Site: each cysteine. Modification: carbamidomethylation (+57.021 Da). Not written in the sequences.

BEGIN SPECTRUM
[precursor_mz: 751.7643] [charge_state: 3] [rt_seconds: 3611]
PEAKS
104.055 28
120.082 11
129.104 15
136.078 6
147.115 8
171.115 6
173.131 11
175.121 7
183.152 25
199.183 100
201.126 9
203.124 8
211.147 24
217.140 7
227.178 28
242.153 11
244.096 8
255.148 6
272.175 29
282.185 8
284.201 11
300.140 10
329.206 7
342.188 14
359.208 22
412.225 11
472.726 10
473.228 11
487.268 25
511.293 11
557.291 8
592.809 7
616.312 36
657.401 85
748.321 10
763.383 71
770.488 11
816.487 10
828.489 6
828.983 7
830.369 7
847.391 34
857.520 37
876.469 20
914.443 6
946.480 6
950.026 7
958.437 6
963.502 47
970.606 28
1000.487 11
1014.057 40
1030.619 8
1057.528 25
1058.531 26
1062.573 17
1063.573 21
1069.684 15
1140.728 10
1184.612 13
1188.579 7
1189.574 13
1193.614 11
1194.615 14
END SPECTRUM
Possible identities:
1. LIGADQWTDLAVLSIPADKVK, probability 0.99
Chemical formula: C103H169N25O31; Calculated monoisotopic mass: 2252.2416 Da; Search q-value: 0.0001; Protein match: Trypsin-like peptidase domain-containing protein (RAK27_14345, A0AAW9KCJ5); Neutral mass: 2252.271 Da
Ion assignments: 199.183 a2; 657.401 y6; 1014.057 y19²⁺; 857.520 y8; 970.606 y9; 227.178 b2; 129.104 y1-H2O; 1069.684 y10; 1184.612 b11; 284.201 b3; 770.488 y7; 1000.487 b9; 511.293 internal PADKV; 242.153 internal IGA; 412.225 internal PADK; 244.096 internal GAD; 282.185 internal IPA; 147.115 y1; 950.026 y17²⁺; 329.206 y6²⁺; 828.983 y15²⁺ iso1; 828.489 y15²⁺

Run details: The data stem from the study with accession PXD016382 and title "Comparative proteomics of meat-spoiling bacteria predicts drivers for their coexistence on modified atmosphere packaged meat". The sample: material: bacterial cells; medium: meat simulation medium; time: exponential growth phase. The digest was prepared with trypsin. Fragment spectra were generated by HCD and measured on Q Exactive HF-X.